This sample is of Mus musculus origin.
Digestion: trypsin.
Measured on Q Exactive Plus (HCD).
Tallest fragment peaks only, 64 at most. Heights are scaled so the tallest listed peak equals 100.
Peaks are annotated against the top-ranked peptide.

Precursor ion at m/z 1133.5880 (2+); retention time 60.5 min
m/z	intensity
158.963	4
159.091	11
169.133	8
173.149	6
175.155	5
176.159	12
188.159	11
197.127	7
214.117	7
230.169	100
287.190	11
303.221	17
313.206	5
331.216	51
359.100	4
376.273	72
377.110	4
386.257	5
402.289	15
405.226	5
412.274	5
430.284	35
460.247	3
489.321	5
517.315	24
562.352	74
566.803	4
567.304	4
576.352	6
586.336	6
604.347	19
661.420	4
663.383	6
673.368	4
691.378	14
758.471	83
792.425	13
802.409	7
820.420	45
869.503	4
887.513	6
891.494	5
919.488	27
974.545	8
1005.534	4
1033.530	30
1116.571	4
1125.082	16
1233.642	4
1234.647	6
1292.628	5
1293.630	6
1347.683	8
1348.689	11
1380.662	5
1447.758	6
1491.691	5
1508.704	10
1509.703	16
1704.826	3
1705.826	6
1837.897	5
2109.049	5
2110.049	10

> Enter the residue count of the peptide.
16 residues.

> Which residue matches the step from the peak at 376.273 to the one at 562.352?
Subtraction gives 186.079, which matches the residue mass of tryptophan (W) (186.079).

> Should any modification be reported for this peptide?
Reportable modification: yes; a TMT 6/10/11-plex tag on the N-terminus, carbamidomethylation on C10 and a TMT 6/10/11-plex tag on K16.

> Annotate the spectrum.
mz,ion
230.169,intact tag
758.471,y4+
562.352,y2+
376.273,y1+
331.216,b1+
820.420,b6+
430.284,b2+
1033.530,b8+
919.488,b7+
517.315,b3+
604.347,b4+
303.221,a1+
1509.703,b12+ isotope
1125.082,precursor-NH3++
402.289,a2+
691.378,b5+
792.425,a6+
1348.689,y9+ isotope
159.091,Imm-W
1508.704,b12+
974.545,y6+
1347.683,y9+
169.133,internal PV-CO
214.117,internal VN
197.127,internal PV
802.409,b6-H2O+
1705.826,b14+ isotope
576.352,a4+
1293.630,b10+ isotope
663.383,a5+
887.513,y5+
586.336,b4-H2O+
1234.647,y8+ isotope
412.274,b2-H2O+
891.494,a7+
489.321,a3+
1292.628,b10+
377.110,internal C[+57.0215]SE
1233.642,y8+
1116.571,y7-H2O+
359.100,internal C[+57.0215]SE-H2O
869.503,y5-H2O+
1005.534,a8+
673.368,b5-H2O+
661.420,y3+
1704.826,b14+

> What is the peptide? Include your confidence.
[+229.1629]-TVSSSEVNVC[+57.0215]SEPVWK[+229.1629] 99%

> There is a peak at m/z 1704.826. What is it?
m/z 1704.826, ion b14+, the first 14 residues (TVSSSEVNVCSEPV), charge 1+.

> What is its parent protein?
Phosphatidylinositol 4,5-bisphosphate 3-kinase catalytic subunit delta isoform (Pik3cd, O35904), residues 357 to 372 (not unique: other genes encoding it, 1).

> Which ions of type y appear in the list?
y1, y2, y3, y4, y5, y6, y8 and y9.

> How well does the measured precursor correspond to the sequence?
Computed m/z 1133.5931, giving -4.5 ppm error.